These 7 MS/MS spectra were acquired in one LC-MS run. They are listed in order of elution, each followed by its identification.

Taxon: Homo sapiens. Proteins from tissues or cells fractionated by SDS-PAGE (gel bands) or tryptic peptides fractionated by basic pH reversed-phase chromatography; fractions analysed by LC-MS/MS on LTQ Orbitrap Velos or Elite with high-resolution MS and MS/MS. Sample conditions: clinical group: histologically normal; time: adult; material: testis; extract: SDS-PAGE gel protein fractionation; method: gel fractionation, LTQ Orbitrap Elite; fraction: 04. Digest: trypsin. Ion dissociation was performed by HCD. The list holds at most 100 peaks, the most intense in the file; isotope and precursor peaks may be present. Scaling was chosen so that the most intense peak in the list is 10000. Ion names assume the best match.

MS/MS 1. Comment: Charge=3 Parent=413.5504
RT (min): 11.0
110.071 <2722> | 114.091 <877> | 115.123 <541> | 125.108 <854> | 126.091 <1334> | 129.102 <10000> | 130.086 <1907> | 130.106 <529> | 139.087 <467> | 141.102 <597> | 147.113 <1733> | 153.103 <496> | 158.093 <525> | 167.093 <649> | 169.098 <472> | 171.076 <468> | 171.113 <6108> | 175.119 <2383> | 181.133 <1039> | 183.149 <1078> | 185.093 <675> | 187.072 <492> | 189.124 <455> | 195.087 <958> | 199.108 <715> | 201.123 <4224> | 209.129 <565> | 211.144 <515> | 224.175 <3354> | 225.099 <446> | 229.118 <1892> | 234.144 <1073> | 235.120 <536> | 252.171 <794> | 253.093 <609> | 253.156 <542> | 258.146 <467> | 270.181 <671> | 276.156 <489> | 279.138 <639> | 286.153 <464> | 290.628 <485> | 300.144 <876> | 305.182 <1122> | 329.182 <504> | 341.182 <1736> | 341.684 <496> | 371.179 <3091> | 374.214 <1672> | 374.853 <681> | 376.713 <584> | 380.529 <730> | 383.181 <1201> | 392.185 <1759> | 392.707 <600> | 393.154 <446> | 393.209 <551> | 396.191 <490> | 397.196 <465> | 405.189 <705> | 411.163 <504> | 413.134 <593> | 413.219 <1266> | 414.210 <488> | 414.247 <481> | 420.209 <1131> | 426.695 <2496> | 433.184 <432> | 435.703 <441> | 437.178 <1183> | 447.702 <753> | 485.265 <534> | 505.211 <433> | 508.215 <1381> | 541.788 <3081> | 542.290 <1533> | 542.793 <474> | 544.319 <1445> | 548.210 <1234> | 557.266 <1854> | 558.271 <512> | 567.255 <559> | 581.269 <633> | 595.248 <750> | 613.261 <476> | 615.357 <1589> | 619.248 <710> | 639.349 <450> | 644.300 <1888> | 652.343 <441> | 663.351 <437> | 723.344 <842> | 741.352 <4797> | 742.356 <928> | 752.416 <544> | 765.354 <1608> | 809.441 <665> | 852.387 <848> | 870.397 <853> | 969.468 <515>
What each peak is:
129.10 → y(1)-H2O
741.35 → y(7)
371.18 → y(7) 2+
110.07 → immonium H
426.70 → y(8)-H2O 2+
130.09 → y(1)-NH3
644.30 → y(6)
557.27 → y(5)
147.11 → y(1)
508.22 → internal PSHDA
437.18 → internal PSHD
420.21 → y(4)
305.18 → y(3)
234.14 → y(2)
742.36 → y(7) 13C
114.09 → a(1)
870.40 → y(8)
852.39 → y(8)-H2O
723.34 → y(7)-H2O
252.17 → b(2)-H2O
595.25 → internal PSHDAS
270.18 → b(2)
279.14 → y(5) 2+
253.16 → b(2)-NH3
130.11 → y(1)-H2O 13C
969.47 → y(9)
558.27 → y(5) 13C
411.16 → internal SHDA
435.70 → y(8) 2+
Match: [+42.0106]-VKVEPSHDASK 0.99
Mods: acetylation on the N-terminus | Observed mass: 1237.629 Da

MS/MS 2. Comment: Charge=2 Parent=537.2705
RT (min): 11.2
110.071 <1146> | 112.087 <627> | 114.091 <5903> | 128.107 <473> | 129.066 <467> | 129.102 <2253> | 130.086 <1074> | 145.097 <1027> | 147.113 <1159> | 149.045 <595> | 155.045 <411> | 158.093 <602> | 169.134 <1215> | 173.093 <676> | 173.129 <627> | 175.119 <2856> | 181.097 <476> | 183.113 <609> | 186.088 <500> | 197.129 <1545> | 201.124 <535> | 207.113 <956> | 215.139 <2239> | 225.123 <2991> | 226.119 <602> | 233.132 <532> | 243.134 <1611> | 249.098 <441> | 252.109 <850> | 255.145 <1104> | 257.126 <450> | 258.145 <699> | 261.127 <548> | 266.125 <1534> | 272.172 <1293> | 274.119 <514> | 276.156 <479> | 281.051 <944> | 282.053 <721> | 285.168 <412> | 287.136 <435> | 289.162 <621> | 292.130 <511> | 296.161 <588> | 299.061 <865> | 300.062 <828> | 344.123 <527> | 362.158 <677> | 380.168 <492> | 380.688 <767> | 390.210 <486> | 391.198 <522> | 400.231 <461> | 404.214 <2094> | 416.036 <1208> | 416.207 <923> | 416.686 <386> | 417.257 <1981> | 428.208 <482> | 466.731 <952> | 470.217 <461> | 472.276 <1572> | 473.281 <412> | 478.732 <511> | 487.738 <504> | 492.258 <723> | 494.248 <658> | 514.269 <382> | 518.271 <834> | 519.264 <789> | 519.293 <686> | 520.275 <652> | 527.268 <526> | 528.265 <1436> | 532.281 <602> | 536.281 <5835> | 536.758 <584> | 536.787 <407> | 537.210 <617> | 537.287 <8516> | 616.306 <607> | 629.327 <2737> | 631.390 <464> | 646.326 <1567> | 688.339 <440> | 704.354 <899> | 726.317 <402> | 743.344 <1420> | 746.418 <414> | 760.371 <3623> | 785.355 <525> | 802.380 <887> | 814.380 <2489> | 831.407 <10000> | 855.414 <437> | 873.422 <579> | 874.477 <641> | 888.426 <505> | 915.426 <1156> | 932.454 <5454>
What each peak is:
831.41 → y(7)
114.09 → a(1)
932.45 → y(8)
760.37 → y(6)
225.12 → b(2)-H2O
175.12 → y(1)
814.38 → y(7)-NH3
215.14 → a(2)
417.26 → y(3)
243.13 → b(2)
646.33 → y(5)
528.27 → parent-H2O 2+
743.34 → y(6)-NH3
915.43 → y(8)-NH3
145.10 → internal TA-CO
466.73 → y(8) 2+
416.21 → y(7) 2+
380.69 → y(6) 2+
173.09 → internal TA
112.09 → immonium R-NH3
289.16 → y(2)
532.28 → y(4)
158.09 → y(1)-NH3
296.16 → b(3)-H2O
344.12 → internal NND
186.09 → internal AN
400.23 → y(3)-NH3
287.14 → internal TAN
514.27 → y(4)-H2O
Match: [+42.0106]-VTANNDKNR 0.99
Mods: acetylation on the N-terminus | Observed mass: 1072.526 Da

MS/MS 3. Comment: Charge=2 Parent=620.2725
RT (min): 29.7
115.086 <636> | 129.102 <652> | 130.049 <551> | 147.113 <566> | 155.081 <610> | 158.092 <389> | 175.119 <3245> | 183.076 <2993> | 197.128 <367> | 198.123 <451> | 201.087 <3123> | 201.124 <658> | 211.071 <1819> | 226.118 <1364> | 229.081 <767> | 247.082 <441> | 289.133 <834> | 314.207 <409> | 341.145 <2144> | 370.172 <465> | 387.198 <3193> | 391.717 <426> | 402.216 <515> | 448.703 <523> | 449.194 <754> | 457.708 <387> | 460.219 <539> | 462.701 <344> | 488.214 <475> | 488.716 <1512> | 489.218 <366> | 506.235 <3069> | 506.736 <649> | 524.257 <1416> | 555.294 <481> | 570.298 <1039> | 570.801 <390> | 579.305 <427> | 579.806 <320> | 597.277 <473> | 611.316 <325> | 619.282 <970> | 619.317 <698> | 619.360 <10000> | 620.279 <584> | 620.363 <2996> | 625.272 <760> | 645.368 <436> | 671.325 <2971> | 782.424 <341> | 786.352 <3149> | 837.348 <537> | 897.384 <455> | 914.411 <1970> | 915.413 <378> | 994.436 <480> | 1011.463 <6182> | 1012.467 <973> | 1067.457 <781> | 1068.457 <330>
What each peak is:
1011.46 → y(8)
175.12 → y(1)
387.20 → y(3)
786.35 → y(6)
201.09 → a(2)
506.24 → y(8) 2+
671.33 → y(5)
341.15 → internal PQD
914.41 → y(7)
211.07 → b(2)-H2O
524.26 → y(4)
226.12 → internal PQ
1012.47 → y(8) 13C
229.08 → b(2)
625.27 → internal PQDFH
449.19 → y(7)-NH3 2+
506.74 → y(8) 2+ 13C
130.05 → a(1)
448.70 → y(7)-H2O 2+
994.44 → y(8)-NH3
488.21 → internal PQDF
370.17 → y(3)-NH3
897.38 → y(7)-NH3
198.12 → internal PQ-CO
158.09 → y(1)-NH3
457.71 → y(7) 2+
915.41 → y(7) 13C
Match: [+42.0106]-DAPQDFHPDR 0.99
Mods: acetylation on the N-terminus | Observed mass: 1238.530 Da

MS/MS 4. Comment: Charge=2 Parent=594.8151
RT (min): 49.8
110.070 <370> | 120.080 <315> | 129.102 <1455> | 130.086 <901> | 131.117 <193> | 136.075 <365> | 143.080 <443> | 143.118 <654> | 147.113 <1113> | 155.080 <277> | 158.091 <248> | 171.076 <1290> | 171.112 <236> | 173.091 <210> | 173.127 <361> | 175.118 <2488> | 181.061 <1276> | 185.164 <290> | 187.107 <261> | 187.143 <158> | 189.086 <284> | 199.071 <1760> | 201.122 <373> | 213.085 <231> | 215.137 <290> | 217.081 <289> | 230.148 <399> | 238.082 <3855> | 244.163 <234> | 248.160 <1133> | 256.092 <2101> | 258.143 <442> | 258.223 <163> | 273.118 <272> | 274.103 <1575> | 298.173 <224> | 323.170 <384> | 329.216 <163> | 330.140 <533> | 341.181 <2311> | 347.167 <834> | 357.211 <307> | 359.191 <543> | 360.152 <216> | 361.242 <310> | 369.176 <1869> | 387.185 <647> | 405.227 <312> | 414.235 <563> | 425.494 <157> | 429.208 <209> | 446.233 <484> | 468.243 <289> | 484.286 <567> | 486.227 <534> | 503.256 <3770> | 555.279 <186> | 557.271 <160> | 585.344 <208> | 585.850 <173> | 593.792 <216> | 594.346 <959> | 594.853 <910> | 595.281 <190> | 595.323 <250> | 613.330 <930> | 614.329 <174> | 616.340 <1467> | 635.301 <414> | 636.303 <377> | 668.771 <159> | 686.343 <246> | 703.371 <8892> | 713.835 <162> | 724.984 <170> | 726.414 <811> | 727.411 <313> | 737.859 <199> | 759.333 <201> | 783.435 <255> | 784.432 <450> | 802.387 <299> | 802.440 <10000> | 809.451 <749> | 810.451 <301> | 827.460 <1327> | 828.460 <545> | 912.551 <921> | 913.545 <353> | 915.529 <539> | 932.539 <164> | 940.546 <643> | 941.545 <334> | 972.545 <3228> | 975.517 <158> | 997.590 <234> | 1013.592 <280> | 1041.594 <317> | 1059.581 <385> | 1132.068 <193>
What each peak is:
802.44 → y(8)
703.37 → y(7)
503.26 → y(5)
972.55 → y(10)
175.12 → y(1)
256.09 → b(3)-H2O
369.18 → b(4)-H2O
199.07 → b(2)-H2O
274.10 → b(3)
616.34 → y(6)
347.17 → y(3)
143.12 → internal GI-CO
387.19 → b(4)
359.19 → a(4)
915.53 → y(9)
486.23 → y(5)-NH3
330.14 → y(3)-NH3
446.23 → y(4)
784.43 → y(8)-H2O
258.14 → internal SGI
1059.58 → y(11)
201.12 → internal SL
173.13 → internal SL-CO
357.21 → internal SGIV
217.08 → b(2)
468.24 → b(5)-H2O
189.09 → a(2)
273.12 → y(2)-NH3
187.11 → internal VS
158.09 → y(1)-NH3
686.34 → y(7)-NH3
171.11 → internal GI
429.21 → y(4)-NH3
555.28 → b(6)-H2O
Match: [+42.0106]-SSGIVSLGVGDR 0.99
Mods: acetylation on the N-terminus | Observed mass: 1187.616 Da

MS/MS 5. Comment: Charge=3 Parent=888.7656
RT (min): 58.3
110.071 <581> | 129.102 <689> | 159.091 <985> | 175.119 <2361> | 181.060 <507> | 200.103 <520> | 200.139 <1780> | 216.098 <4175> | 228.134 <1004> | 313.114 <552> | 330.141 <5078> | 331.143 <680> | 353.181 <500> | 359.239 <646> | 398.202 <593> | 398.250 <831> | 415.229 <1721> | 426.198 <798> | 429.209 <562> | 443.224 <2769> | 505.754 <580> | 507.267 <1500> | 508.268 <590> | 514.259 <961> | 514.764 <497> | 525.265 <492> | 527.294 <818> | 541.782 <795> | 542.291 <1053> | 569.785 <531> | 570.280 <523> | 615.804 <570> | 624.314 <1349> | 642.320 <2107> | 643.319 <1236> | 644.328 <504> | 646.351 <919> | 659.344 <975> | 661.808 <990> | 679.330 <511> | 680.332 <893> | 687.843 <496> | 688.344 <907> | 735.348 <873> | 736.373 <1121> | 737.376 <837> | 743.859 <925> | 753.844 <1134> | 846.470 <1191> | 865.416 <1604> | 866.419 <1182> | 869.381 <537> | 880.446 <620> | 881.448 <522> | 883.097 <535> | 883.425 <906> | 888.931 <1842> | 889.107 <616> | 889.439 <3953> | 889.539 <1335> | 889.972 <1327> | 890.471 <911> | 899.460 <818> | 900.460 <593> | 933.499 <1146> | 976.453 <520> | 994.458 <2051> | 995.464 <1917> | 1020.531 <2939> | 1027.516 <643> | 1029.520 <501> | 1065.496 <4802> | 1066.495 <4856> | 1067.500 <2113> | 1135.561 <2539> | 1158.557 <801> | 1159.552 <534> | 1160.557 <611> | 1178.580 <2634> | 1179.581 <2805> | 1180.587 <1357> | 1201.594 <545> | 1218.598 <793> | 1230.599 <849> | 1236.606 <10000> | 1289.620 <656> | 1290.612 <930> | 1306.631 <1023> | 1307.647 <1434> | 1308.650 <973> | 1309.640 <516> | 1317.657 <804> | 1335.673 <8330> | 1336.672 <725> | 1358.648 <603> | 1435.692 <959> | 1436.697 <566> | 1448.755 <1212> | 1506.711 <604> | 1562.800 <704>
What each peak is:
1066.50 → y(9) 13C
1065.50 → y(9)
1179.58 → y(10) 13C
1178.58 → y(10)
175.12 → y(1)
1067.50 → y(9) 13C2
642.32 → b(5)
994.46 → y(8)
995.46 → y(8) 13C
865.42 → y(7)
507.27 → y(4)
1180.59 → y(10) 13C2
624.31 → b(5)-H2O
643.32 → b(5) 13C
866.42 → y(7) 13C
736.37 → y(6)
1306.63 → y(11)
514.26 → b(8) 2+
1290.61 → y(11)-NH3 13C
737.38 → y(6) 13C
398.25 → b(3)
527.29 → b(4)
899.46 → b(7)
1158.56 → b(9)
331.14 → internal QMA
1289.62 → y(11)-NH3
1027.52 → b(8)
1160.56 → b(9) 13C2
900.46 → b(7) 13C
508.27 → y(4) 13C
505.75 → b(8)-NH3 2+
1159.55 → b(9) 13C
976.45 → y(8)-H2O
679.33 → b(11) 2+
644.33 → b(5) 13C2
514.76 → b(8) 2+ 13C
Match: RLQEDKEQMAQQLAEETQGFQR at M+1 0.90
Mods: none | Observed mass: 2663.275 Da (M+1 peak)

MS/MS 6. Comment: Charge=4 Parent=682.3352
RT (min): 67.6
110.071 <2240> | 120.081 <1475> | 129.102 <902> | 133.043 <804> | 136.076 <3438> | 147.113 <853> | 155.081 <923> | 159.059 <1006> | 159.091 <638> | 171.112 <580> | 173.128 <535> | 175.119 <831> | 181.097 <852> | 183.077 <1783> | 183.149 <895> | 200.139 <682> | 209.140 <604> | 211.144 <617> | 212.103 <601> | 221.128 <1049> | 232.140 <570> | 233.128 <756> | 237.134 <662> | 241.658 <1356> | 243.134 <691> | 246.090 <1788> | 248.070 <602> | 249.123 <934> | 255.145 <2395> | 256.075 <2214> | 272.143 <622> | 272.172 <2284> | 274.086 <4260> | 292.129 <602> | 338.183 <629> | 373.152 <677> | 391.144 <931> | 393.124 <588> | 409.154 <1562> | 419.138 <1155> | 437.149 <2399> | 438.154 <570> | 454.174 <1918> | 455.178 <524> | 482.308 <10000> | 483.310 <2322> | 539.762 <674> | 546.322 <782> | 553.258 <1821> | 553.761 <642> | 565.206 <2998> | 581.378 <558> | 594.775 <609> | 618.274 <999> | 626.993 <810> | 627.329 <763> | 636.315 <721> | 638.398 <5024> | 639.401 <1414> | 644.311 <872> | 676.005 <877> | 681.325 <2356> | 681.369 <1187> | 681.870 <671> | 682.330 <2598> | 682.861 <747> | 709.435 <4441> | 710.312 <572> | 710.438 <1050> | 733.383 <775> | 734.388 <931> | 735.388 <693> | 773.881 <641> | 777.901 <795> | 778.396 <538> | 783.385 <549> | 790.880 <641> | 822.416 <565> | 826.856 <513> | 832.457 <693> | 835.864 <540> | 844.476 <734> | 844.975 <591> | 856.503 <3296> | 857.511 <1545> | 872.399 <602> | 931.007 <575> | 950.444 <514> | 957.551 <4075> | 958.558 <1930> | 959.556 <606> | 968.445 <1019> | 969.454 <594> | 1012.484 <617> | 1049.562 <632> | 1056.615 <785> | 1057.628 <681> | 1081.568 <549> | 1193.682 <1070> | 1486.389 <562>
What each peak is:
482.31 → y(4)
638.40 → y(6)
709.44 → y(7)
957.55 → y(9)
136.08 → immonium Y
856.50 → y(8)
682.33 → parent 4+
255.15 → y(2)-NH3
483.31 → y(4) 13C
272.17 → y(2)
110.07 → immonium H
958.56 → y(9) 13C
857.51 → y(8) 13C
120.08 → immonium F
639.40 → y(6) 13C
241.66 → y(4) 2+
1193.68 → y(11)
710.44 → y(7) 13C
175.12 → y(1)
133.04 → immonium C(cam)
1056.62 → y(10)
1057.63 → y(10) 13C
338.18 → internal VHT
959.56 → y(9) 13C2
581.38 → y(5)
826.86 → b(14)-H2O 2+
Match: [+43.0058]-C[+57.0215]SYQPTMEGVHTVHVTFAGVPIPR 0.90
Mods: carbamylation on the N-terminus and carbamidomethylation on C1 | Observed mass: 2725.312 Da

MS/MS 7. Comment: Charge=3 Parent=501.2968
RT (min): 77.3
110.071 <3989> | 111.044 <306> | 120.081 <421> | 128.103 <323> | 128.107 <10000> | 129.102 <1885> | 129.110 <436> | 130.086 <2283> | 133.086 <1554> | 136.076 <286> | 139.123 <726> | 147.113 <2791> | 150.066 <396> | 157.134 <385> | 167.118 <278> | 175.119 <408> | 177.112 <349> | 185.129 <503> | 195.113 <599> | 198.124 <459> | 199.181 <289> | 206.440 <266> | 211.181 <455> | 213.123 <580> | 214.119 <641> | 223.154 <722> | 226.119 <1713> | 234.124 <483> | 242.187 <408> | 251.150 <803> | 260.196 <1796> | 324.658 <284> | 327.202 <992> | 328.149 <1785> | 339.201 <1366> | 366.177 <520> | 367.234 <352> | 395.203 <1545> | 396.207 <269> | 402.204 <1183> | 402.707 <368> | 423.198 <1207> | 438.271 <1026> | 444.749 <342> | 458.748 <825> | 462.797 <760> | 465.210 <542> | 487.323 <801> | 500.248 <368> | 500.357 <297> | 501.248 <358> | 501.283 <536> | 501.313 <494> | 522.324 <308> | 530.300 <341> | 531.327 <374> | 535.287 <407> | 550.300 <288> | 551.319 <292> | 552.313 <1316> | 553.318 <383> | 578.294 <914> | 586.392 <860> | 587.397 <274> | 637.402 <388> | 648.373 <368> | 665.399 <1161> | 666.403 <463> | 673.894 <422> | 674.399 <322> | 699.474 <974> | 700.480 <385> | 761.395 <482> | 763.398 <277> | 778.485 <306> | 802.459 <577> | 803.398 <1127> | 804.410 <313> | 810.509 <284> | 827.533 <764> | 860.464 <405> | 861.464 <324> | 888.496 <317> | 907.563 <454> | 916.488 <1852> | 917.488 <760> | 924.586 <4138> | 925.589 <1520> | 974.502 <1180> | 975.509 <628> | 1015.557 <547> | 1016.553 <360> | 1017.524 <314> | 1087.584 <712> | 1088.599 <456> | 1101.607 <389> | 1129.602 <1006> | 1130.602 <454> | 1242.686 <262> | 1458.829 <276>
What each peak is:
128.11 → a(1)
924.59 → y(8)
110.07 → immonium H
147.11 → y(1)
130.09 → y(1)-NH3
129.10 → y(1)-H2O
916.49 → b(8)
260.20 → y(2)
328.15 → b(3)
226.12 → internal PQ
925.59 → y(8) 13C
339.20 → internal PQI
552.31 → internal PQIVN
423.20 → internal GDLH
402.20 → b(7) 2+
665.40 → internal PQIVNL
803.40 → b(7)
438.27 → internal PQIV
1129.60 → b(10)
327.20 → internal IVN
699.47 → y(6)
578.29 → b(5)
586.39 → y(5)
458.75 → b(8) 2+
251.15 → internal LH
487.32 → y(4)
827.53 → y(7)
462.80 → y(8) 2+
917.49 → b(8) 13C
223.15 → internal LH-CO
214.12 → internal VN
195.11 → b(2)-H2O
213.12 → b(2)
1015.56 → b(9)
366.18 → internal DLH
185.13 → a(2)
666.40 → internal PQIVNL 13C
198.12 → internal PQ-CO
1130.60 → b(10) 13C
907.56 → y(8)-NH3
129.11 → a(1) 13C
673.89 → y(12) 2+
242.19 → y(2)-H2O
1101.61 → a(10)
700.48 → y(6) 13C
553.32 → internal PQIVN 13C
531.33 → y(9) 2+
402.71 → b(7) 2+ 13C
1016.55 → b(9) 13C
674.40 → y(12) 2+ 13C
888.50 → a(8)
550.30 → a(5)
810.51 → y(7)-NH3
587.40 → y(5) 13C
1242.69 → b(11)
Match: [+42.0106]-IGDLHPQIVNLLK 0.99
Mods: acetylation on the N-terminus | Observed mass: 1500.869 Da